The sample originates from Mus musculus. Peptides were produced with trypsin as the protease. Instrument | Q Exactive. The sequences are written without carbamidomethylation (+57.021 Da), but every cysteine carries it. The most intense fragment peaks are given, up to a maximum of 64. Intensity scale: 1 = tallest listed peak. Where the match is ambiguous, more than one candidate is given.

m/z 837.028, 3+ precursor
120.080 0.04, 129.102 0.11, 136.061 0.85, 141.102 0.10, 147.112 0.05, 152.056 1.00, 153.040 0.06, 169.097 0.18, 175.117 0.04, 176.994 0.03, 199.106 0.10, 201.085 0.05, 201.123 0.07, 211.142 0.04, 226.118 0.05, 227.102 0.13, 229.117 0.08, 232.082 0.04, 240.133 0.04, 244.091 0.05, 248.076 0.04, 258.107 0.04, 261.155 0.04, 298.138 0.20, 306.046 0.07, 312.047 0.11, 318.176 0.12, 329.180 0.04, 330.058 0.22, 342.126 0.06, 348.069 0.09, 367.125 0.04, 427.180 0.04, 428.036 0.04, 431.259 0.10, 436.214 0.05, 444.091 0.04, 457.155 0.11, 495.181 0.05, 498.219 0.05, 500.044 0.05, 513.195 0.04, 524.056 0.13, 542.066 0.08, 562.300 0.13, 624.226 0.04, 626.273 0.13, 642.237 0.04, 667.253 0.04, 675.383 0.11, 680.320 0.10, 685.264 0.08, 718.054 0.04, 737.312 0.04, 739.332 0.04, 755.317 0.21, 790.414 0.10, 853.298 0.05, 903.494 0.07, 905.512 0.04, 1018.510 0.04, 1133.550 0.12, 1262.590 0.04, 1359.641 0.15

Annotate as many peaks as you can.
y1+	147.112
y2+	261.155
y3+	318.176
y4+	431.259
y5+	562.300
y6+	675.383
y7+	790.414
y8+	903.494
y10+	1133.550
y11+	1262.590
y12+	1359.641
y12++	680.320
b7+	853.298
y1-H2O+	129.102
b4-H3PO4+	427.180
b5-H3PO4+	498.219
b6-H3PO4+	626.273
b7-H3PO4+	755.317
internal EPA	298.138
internal PED	342.126
internal PEDD	457.155
internal PEDDLD	685.264

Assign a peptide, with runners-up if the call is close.
IES(ph)DAQEPAEPEDDLDIMLGNK, 99%